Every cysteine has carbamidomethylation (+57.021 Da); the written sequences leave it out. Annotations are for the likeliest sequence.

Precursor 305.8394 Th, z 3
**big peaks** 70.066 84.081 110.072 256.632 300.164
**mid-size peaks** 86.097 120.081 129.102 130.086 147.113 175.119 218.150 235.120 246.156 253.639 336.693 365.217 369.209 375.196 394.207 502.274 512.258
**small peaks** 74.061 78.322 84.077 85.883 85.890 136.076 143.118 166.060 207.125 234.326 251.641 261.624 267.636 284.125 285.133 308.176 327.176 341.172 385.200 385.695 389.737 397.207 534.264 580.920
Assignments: [(147.113, "y1"), (74.061, "y1(2+)"), (218.150, "y2"), (365.217, "y3"), (502.274, "y4"), (251.641, "y4(2+)"), (336.693, "y6(2+)"), (394.207, "y7(2+)"), (385.200, "b7(2+)"), (129.102, "y1-H2O"), (130.086, "y1-NH3"), (385.695, "y7-NH3(2+)"), (284.125, "b3-NH3"), (397.207, "b4-NH3"), (534.264, "b5-NH3"), (267.636, "b5-NH3(2+)"), (341.172, "b6-NH3(2+)"), (300.164, "prec-NH3(3+)"), (285.133, "internal-HF"), (84.081, "imm K-NH3"), (86.097, "imm L/I"), (110.072, "imm H"), (120.081, "imm F")]
Candidate: KDGIHFAK - 99%
Elemental formula: C42H66N12O11
Calculated mass: 914.4974 Da
Backbone bonds with an ion: 6 of 7
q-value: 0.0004
Protein match: Fructose-bisphosphate aldolase (PSYICH_LOCUS3347, A0A9P0G9X2)
Species: Psylliodes chrysocephalus
Measured neutral mass: 914.496 Da

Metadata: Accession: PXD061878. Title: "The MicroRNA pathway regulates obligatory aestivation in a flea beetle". The sample comes from Psylliodes chrysocephalus. The sample: material: whole body, adult females (pool of 4). The peptides come from proteins digested with trypsin. Instrument: Q Exactive (fragmentation by HCD).